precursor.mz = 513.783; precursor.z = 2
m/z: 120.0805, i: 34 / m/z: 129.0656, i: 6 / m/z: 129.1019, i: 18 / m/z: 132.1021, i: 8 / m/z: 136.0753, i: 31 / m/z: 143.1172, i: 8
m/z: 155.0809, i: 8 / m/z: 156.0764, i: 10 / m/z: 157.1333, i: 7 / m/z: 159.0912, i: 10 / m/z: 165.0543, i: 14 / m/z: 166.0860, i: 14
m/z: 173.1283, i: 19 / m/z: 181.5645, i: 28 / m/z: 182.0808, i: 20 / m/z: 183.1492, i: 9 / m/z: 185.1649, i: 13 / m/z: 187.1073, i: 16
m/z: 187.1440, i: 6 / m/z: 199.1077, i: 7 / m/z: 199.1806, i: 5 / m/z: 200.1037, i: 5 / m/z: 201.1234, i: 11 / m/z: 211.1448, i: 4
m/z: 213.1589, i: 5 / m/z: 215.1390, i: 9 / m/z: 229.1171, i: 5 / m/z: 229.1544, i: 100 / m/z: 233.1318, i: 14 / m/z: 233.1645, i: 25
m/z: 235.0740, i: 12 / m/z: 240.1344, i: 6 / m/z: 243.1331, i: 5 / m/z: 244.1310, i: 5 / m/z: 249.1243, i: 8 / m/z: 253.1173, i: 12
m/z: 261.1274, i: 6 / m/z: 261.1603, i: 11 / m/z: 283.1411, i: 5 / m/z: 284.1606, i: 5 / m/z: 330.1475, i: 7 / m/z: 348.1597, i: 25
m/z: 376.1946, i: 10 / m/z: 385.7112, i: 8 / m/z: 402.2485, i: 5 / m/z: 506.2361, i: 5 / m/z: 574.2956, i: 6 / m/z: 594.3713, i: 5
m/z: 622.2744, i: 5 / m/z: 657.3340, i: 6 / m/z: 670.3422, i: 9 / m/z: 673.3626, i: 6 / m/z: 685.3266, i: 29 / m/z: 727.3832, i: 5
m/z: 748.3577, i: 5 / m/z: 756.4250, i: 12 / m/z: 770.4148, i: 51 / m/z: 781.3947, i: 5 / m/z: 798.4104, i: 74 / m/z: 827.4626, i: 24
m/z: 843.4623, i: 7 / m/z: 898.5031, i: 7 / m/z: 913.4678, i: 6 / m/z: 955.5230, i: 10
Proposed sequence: AGAAERELPL (99%)
Calculated monoisotopic mass: 1025.5506 Da
Explained intensity: 38%
Backbone bonds with an ion: 7 of 9
Protein match: Gamma-enolase (ENO2, P09104)
Residues: 121-130
Observed mass: 1025.551 Da
Cleavage: one end was not made by the enzyme
Labelled peaks: 129.0656 b2; 132.1021 y1; 200.1037 b3; 211.1448 y2-H2O; 229.1544 y2; 657.3340 a7; 685.3266 b7; 756.4250 y6; 770.4148 a8; 798.4104 b8; 827.4626 y7; 898.5031 y8; 955.5230 y9

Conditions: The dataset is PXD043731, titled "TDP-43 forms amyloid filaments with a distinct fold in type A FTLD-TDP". The sample originates from Homo sapiens. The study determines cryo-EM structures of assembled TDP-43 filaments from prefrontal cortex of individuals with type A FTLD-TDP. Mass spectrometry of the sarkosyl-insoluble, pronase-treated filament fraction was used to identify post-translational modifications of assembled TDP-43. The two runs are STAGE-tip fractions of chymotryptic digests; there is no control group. Protease for the digest: chymotrypsin. For these measurements the instrument was Orbitrap Eclipse and fragmentation was done by HCD.